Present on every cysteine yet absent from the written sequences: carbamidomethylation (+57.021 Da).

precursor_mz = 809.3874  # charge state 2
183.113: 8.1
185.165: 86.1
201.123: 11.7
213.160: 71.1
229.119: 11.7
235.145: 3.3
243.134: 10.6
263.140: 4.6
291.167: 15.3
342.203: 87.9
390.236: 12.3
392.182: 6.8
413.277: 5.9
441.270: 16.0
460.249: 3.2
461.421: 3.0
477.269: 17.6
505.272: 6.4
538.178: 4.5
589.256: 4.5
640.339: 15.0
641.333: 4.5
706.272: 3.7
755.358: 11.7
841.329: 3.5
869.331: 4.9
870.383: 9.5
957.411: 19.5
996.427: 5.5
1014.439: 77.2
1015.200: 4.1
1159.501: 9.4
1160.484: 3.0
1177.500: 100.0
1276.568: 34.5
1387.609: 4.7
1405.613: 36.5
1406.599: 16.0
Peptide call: VIEVYGSDDYSVGSK
P(correct): 99%
Modified residues: none
Elemental formula: C71H108N16O27
Precursor error: +2.0 ppm
Matched intensity: 92%
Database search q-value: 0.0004
Residues whose order the peaks leave open: V1-I2, G13-K15
Matched peaks: {"y11": 1177.500, "b3": 342.203, "a2": 185.165, "y10": 1014.439, "b2": 213.160, "y13": 1405.613, "y12": 1276.568, "y9": 957.411, "y5": 477.269, "b4": 441.270, "y3": 291.167, "y6": 640.339, "y4": 390.236, "y7": 755.358, "int. EV-28": 201.123, "int. EV": 229.119, "int. IE": 243.134, "y8": 870.383, "y11-18": 1159.501, "int. EVY": 392.182, "a4": 413.277, "y10-18": 996.427, "y13-18": 1387.609, "int. VY": 263.140, "y11^2": 589.256, "int. VY-28": 235.145, "y11-17": 1160.484}

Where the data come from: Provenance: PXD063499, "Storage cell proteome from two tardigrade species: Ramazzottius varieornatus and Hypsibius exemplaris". The study covers Ramazzottius varieornatus and Hypsibius exemplaris. Two tardigrade species with different desiccation tolerance were compared by proteomics of their isolated storage cells, aiming to identify protein differences that could explain the tolerance disparity. Storage cells were isolated from starved adult animals of each species. The digest was prepared with trypsin. Mass spectrometer: Orbitrap Exploris 480. Fragmentation method: HCD.